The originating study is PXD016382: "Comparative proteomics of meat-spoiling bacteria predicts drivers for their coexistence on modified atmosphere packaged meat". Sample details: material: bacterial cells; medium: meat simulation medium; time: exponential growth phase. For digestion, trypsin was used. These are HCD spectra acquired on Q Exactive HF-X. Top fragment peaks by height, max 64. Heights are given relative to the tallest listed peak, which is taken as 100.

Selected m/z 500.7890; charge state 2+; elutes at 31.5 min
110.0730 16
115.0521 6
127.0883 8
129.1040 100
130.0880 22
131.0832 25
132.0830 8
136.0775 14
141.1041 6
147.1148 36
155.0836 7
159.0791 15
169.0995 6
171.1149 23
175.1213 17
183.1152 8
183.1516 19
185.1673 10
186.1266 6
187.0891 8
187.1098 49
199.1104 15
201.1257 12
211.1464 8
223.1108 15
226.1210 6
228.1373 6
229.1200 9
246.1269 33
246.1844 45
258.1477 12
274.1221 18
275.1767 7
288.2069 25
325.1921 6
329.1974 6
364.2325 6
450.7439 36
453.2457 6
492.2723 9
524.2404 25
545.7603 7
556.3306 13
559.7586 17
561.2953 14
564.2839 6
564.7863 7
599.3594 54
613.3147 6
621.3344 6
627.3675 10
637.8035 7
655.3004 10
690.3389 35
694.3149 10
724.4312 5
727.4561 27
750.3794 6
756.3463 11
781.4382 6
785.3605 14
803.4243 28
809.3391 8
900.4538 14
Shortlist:
- SWKPNLQK 0.99
PTMs: none | Molecular formula: C46H73N13O12 | Calculated mass: 999.5502 Da | Precursor mass error: +13.3 ppm | Explained intensity: 33% | Backbone bonds with an ion: 5 of 7 | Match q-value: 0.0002 | Measured neutral mass: 999.563 Da
Fragment matches: [(147.1148, "y1+ +K"), (275.1767, "y2+ +Q"), (599.3594, "y5+ +PNL"), (727.4561, "y6+ +K"), (364.2325, "y6++"), (274.1221, "b2+ +SW"), (613.3147, "b5+ +KPN"), (129.1040, "y1-H2O+"), (130.0880, "y1-NH3+"), (258.1477, "y2-NH3+"), (246.1269, "a2+"), (492.2723, "prec-NH3++"), (325.1921, "int. PNL")]